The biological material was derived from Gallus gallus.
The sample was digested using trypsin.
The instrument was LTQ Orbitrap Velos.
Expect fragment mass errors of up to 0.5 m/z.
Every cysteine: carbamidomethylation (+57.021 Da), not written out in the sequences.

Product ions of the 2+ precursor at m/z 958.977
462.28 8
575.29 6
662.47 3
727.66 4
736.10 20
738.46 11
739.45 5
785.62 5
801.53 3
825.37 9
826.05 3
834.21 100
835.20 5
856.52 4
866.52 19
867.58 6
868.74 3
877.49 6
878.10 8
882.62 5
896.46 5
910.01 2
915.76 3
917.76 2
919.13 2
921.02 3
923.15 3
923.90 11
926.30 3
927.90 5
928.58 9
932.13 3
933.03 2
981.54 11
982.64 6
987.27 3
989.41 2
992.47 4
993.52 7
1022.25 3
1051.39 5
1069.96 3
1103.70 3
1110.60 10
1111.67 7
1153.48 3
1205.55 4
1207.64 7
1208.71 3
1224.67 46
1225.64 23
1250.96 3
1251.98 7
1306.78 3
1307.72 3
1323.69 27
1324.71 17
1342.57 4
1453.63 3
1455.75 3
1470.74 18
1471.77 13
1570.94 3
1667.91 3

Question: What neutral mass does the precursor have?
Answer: (m/z − 1.00728) × 2 = 1915.939 Da.

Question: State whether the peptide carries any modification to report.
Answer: Negative.

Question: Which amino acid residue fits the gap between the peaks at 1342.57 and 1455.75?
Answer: The residue matching the gap of 113.18 is leucine or isoleucine (L/I), residue mass 113.08.

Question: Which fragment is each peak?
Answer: 462.28 y(3), 575.29 y(4), 662.47 y(10) 2+, 736.10 y(11) 2+, 738.46 y(5), 739.45 y(5) isotope, 785.62 y(12) 2+, 834.21 y(13) 2+, 866.52 y(6), 867.58 y(6) isotope, 877.49 y(14) 2+, 981.54 y(7), 982.64 y(7) isotope, 1051.39 b(9), 1110.60 y(8), 1111.67 y(8) isotope, 1207.64 y(9)-NH3, 1208.71 y(9)-NH3 isotope, 1224.67 y(9), 1225.64 y(9) isotope, 1323.69 y(10), 1324.71 y(10) isotope, 1342.57 b(11), 1455.75 b(12), 1470.74 y(11), 1471.77 y(11) isotope

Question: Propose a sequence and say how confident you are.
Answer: YSPVFVNEDKYITWR (99%)